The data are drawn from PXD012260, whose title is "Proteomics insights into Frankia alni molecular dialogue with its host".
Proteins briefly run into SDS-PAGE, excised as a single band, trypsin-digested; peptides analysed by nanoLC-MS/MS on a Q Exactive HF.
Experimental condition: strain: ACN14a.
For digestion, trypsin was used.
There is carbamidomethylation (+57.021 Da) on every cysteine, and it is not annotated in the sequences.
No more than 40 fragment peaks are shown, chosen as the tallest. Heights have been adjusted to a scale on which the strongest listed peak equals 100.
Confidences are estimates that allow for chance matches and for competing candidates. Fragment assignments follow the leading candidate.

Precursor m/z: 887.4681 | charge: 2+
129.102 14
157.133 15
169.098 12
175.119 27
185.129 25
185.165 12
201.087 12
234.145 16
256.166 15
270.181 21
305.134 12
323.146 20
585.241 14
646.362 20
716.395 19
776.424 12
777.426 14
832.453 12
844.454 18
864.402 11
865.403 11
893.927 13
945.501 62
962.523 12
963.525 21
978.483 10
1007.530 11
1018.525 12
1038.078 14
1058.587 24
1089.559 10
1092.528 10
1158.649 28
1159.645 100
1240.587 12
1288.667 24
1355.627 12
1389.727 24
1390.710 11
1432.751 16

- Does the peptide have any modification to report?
  None to report.

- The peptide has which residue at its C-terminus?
  Arginine, symbol R.

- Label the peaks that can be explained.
  945.501	y8
175.119	y1
185.129	b2
1288.667	y11
1058.587	y9
1389.727	y12
716.395	y6
844.454	y7
256.166	b3
157.133	a2
201.087	int(AE)

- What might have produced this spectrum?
  ALAETETLTQAEEVIR
Confidence: 99%
Probably mixed in: GVLADGTPVSVSGTLVGSR (2+, m/z 886.48): b3 270.181, y8 776.424, y10 962.523, y12 1158.649